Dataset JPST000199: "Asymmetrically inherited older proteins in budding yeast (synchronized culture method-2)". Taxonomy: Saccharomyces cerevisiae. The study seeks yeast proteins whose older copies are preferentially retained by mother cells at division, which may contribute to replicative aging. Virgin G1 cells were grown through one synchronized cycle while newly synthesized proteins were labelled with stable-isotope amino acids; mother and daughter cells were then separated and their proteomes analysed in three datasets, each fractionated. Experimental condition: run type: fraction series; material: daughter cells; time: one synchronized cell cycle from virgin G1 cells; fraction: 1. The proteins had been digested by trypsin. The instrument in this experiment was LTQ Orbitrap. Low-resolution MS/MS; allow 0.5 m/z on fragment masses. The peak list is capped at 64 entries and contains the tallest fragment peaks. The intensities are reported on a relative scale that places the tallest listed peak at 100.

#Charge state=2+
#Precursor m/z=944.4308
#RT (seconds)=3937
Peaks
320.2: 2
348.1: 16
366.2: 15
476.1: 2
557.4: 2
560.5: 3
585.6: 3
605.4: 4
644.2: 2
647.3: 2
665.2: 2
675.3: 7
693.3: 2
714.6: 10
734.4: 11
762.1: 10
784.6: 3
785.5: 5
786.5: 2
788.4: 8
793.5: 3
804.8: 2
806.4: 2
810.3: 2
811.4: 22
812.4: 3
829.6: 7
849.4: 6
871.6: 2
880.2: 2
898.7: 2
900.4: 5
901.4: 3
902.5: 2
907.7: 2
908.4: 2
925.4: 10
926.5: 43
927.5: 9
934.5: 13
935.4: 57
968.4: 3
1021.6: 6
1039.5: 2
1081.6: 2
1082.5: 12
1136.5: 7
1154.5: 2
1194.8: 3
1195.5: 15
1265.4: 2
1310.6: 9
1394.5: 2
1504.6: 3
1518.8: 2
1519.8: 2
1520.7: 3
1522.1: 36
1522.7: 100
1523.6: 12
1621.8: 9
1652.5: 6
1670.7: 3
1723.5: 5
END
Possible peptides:
#1 EHVPDDINLDEEEEAK[Label:13C(6)] (good)
PTMs: a heavy SILAC label on K16
Calculated monoisotopic mass: 1886.8477 Da
Precursor mass error: -0.4 ppm
Bonds covered: 7 of 15
Source protein: Mitochondrial distribution and morphology protein 38 (MDM38, Q08179)
Residues: 539-554
Protein's organism: Saccharomyces cerevisiae
Neutral mass: 1886.847 Da
What each peak is:
| m/z | ion |
|---|---|
| 968.4 | y8 |
| 1082.5 | y9 |
| 1195.5 | y10 |
| 1310.6 | y11 |
| 1522.7 | y13 |
| 762.1 | y13 2+ |
| 1621.8 | y14 |
| 811.4 | y14 2+ |
| 880.2 | y15 2+ |
| 366.2 | b3 |
| 693.3 | b6 |
| 806.4 | b7 |
| 348.1 | b3-H2O |
| 675.3 | b6-H2O |
| 788.4 | b7-H2O |
| 935.4 | precursor-H2O 2+ |
| 1523.6 | y13 isotope |